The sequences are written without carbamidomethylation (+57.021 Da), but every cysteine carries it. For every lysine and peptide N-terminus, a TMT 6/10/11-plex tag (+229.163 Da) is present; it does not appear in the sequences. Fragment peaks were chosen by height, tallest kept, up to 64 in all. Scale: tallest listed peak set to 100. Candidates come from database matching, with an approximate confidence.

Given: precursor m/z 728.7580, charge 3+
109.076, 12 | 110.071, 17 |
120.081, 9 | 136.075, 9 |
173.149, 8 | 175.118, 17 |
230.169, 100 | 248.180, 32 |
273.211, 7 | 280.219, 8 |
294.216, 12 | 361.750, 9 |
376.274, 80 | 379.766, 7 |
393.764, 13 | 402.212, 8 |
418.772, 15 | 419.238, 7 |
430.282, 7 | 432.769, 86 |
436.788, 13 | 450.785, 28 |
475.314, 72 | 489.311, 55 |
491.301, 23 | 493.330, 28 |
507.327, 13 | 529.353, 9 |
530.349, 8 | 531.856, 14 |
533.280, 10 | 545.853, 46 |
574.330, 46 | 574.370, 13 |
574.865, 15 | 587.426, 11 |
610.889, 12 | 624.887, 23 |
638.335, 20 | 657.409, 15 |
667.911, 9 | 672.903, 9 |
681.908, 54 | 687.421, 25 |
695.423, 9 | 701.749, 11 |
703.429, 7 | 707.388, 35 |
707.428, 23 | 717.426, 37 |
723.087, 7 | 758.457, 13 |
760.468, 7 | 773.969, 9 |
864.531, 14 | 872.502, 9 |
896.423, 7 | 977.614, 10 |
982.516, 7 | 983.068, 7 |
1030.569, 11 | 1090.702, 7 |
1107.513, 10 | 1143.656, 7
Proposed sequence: KYNILGTNAIM[+15.9949]DK
How sure: 99%
Mods: oxidation on M11
Formula: C89[13C]12H169N20[15N]3O27S
Error: -3.2 ppm
Matched intensity: 55%
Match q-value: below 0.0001
Source protein: Heterogeneous nuclear ribonucleoprotein U-like protein 1 (Hnrnpul1, Q8VDM6)
Position in protein: 450-462
Species: Mus musculus
Precursor neutral mass: 2183.252 Da
Explained peaks: 136.075 -> imm. Y; 230.169 -> tag ion; 294.216 -> b1^2; 376.274 -> y1; 432.769 -> b3^2; 489.311 -> b4^2; 491.301 -> y2; 545.853 -> b5^2; 587.426 -> b1; 624.887 -> b7^2; 638.335 -> y3; 672.903 -> b8-H2O^2; 681.908 -> b8^2; 687.421 -> y4-CH4SO; 707.428 -> p-CH4SO^3; 717.426 -> b9^2; 723.087 -> p-NH3^3; 758.457 -> y5-CH4SO; 773.969 -> b10^2; 864.531 -> b3; 872.502 -> y6-CH4SO; 977.614 -> b4; 1030.569 -> y8-CH4SO; 1090.702 -> b5; 1143.656 -> y9-CH4SO

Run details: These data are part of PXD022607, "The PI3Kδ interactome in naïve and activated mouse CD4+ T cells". Derived from Mus musculus. Experimental condition: material: CD4+ T cell blasts; extract: streptavidin affinity purification; mixed: p110δ-AviTag vs control pull-down, unstimulated vs TCR-stimulated. Proteolysis was carried out with trypsin. Data were collected with HCD fragmentation on Q Exactive Plus.